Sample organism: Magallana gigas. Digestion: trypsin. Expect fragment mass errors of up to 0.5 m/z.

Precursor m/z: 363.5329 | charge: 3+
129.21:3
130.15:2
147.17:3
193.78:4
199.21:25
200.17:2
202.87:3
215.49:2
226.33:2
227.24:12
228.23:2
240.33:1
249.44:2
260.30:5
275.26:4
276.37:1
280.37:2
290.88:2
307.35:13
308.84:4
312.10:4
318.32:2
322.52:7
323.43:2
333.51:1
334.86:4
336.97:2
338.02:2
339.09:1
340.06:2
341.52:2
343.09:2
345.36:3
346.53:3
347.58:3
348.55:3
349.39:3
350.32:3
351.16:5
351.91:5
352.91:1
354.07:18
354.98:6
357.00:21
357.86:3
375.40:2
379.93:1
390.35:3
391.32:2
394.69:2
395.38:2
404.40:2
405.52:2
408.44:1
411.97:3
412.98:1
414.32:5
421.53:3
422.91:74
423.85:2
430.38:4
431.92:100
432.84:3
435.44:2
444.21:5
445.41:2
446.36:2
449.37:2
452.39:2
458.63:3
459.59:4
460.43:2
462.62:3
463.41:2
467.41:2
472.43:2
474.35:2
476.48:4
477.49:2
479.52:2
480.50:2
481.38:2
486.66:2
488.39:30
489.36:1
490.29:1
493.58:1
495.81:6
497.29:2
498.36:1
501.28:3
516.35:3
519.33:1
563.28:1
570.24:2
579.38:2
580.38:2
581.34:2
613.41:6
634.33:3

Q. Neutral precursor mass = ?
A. 1087.577 Da, i.e. (m/z − 1.00728) × 3.

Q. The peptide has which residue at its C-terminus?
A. K = lysine.

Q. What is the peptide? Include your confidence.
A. LIEVDDEKK
Estimated confidence: 99%
Lower-ranked matches: -

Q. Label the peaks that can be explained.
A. y(1) (147.17), a(2) (199.21), b(2) (227.24), y(2) (275.26), y(7)-18^2+ (422.91), y(7)^2+ (431.92), y(8)^2+ (488.39), y(5) (634.33)

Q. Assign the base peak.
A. The ion observed at m/z 431.92 is y(7)^2+. It represents the last 7 residues (EVDDEKK), charge 2+.

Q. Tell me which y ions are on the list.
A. y1, y2, y5, y7 and y8.

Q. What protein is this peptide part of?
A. 40S ribosomal protein S6 (A0A8W8I4X4), residues 15 to 23; number of other genes with the same peptide: 2.